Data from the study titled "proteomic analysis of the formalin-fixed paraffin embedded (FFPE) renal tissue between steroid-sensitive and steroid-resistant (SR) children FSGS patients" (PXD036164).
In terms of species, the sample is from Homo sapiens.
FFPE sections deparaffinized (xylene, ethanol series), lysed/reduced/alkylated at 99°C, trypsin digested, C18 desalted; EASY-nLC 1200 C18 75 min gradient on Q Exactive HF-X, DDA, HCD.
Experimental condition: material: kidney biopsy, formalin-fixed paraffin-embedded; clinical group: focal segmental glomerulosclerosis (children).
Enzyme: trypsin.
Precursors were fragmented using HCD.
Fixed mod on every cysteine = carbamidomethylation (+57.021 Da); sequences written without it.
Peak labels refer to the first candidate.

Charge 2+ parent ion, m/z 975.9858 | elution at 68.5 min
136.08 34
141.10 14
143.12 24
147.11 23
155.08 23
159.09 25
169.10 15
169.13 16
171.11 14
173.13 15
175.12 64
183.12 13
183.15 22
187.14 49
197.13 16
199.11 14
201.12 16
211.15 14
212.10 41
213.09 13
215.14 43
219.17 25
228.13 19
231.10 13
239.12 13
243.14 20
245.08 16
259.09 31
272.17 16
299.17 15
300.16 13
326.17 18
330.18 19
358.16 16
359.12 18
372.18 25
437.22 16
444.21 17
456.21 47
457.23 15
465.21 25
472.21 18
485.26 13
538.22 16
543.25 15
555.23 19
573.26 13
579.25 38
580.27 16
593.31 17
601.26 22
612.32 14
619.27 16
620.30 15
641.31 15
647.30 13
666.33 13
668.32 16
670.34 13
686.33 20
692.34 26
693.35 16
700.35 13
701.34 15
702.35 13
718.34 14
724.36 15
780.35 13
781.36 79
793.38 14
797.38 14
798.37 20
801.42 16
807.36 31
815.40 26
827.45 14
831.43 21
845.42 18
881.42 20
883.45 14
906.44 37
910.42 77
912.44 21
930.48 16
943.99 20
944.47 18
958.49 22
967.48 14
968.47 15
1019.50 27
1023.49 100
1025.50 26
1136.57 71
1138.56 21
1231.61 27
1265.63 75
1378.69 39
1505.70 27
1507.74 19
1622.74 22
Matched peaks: 175.12 is y1+, 437.22 is y3+, 593.31 is y4+, 781.36 is y6+, 910.42 is y7+, 1023.49 is y8+, 1136.57 is y9+, 1265.63 is y10+, 1378.69 is y11+, 1507.74 is y12+, 1622.74 is y13+, 215.14 is b2+, 444.21 is b4+, 573.26 is b5+, 686.33 is b6+, 197.13 is b2-H2O+, 555.23 is b5-H2O+, 668.32 is b6-H2O+, 797.38 is b7-H2O+, 187.14 is a2+, 967.48 is p-NH3++, 358.16 is internal-DEL, 372.18 is internal-ELE, 485.26 is internal-ELEI
Hits:
1. TLNDELEIIEGMK[Formyl]FDR, 90%
Modifications: formylation on K13 | Elemental formula: C84H135N21O30S | Monoisotopic mass: 1949.9404 Da | Error: +8.5 ppm | Source protein: 60 kDa heat shock protein, mitochondrial (HSPD1, P10809) | Protein positions: 206-221 | Protein's organism: Homo sapiens | Precursor neutral mass: 1949.957 Da | Stretches of unproven order: T1-L2, G11-M12, F14-D15